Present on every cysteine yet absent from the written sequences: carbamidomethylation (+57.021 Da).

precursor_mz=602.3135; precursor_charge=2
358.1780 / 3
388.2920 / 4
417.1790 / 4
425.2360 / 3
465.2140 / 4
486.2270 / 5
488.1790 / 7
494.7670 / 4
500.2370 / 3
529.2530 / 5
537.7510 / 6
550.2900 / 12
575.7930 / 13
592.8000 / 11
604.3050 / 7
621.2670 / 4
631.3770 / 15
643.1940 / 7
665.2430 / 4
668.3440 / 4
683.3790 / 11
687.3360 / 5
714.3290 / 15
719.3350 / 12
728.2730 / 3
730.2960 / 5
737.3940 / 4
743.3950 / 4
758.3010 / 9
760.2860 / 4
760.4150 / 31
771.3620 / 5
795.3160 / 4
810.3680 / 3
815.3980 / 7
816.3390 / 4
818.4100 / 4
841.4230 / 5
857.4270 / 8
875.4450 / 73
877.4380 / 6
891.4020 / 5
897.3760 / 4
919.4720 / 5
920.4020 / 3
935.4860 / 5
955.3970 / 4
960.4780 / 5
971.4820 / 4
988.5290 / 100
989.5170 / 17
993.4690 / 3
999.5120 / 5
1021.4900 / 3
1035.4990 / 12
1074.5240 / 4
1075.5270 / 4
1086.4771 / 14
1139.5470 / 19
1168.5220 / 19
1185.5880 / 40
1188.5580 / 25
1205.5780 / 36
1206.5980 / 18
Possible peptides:
  SQLDEENLKK, 99%
Bond coverage: 6 of 9
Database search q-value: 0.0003
Stretches of unproven order: S1-Q2, E6-N7, L8-K9
Labelled peaks: y3 = 388.2920; y8^2+ = 494.7670; b9^2+ = 529.2530; y9-NH3^2+ = 550.2900; y5 = 631.3770; y6-NH3 = 743.3950; y6 = 760.4150; b7 = 816.3390; y7-H2O = 857.4270; y7 = 875.4450; y8 = 988.5290

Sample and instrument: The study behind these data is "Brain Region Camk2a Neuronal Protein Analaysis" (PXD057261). The sample was taken from Mus musculus. The sample: extract: BONCAT-labelled protein enrichment (DBCO beads). The protein sample was treated with trypsin for digestion. Note that the instrument was timsTOF Pro.